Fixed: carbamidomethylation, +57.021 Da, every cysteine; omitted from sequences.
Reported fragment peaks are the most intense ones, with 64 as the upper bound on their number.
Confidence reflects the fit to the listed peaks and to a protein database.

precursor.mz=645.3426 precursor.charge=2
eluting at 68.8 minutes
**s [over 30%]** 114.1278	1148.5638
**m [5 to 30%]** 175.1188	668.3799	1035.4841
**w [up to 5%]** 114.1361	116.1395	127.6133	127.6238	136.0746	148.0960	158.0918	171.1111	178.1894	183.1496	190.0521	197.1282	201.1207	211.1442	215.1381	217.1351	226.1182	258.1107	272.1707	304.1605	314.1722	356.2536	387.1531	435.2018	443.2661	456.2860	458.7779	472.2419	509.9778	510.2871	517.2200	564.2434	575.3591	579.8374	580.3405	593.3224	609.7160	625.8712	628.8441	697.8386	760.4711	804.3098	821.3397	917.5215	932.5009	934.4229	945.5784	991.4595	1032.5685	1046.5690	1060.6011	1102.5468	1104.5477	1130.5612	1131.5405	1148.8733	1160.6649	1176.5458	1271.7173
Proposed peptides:
* (+28.03)-IITLQEEMER - highly likely, 90%
Modifications: dimethylation on the N-terminus
Formula: C55H96N14O19S
Calculated mass: 1288.6697 Da
Backbone bonds with an ion: 8 of 9
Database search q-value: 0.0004
Source protein: Protein RUFY3 (Rufy3, Q9D394)
Location: 306-315
Neutral mass: 1288.671 Da
Order taken from the database: Q5-E6
Fragment assignments: {"114.1278": "a1", "158.0918": "y1-NH3", "175.1188": "y1", "197.1282": "IT-H2O internal", "215.1381": "IT internal", "304.1605": "y2", "356.2536": "b3", "387.1531": "QEE internal", "435.2018": "y3", "472.2419": "TLQE internal", "564.2434": "y4", "804.3098": "y6-NH3", "821.3397": "y6", "934.4229": "y7", "1035.4841": "y8", "1131.5405": "y9-NH3", "1148.5638": "y9"}

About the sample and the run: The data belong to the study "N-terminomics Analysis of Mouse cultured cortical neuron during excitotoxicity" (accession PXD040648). The sample analysed here came from Mus musculus. Conditions of this sample: strain: C57BL/6; material: primary cortical neurons (embryonic, 7 days in vitro); medium: neurobasal medium with B27; extract: N-terminal peptide enrichment (TAILS); fraction: fraction 1. Protein digestion was performed with trypsin. These are HCD spectra acquired on LTQ Orbitrap.